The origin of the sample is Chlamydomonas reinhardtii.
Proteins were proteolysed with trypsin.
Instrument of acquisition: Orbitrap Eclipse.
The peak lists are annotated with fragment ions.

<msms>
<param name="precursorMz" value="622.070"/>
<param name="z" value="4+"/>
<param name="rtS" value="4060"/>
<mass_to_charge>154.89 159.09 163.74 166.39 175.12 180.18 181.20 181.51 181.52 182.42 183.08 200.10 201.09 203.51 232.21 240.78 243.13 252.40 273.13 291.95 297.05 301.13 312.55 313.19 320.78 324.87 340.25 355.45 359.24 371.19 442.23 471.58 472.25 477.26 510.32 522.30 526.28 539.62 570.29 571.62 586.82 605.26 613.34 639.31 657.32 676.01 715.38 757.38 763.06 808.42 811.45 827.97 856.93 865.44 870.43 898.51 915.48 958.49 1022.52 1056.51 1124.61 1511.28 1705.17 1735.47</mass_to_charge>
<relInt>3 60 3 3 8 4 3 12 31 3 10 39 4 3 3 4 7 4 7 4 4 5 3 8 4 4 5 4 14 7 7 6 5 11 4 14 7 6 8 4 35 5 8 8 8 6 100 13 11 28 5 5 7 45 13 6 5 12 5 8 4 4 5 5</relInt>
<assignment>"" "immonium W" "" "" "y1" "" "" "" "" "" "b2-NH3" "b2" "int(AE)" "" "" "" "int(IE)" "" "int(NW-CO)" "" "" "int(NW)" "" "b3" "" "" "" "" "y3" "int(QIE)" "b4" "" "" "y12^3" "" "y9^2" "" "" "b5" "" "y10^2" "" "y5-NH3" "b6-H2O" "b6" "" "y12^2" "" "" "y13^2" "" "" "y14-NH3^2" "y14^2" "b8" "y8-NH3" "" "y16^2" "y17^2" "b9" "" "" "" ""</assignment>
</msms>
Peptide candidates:
1. AQIEQSVNWWAEQTAIRDALR 0.99
Monoisotopic mass: 2484.2510 Da | Intensity explained: 71% | Observed mass: 2484.251 Da | Residues the ladder does not order: A1-Q2, W10-A11, Q13-D18, A19-L20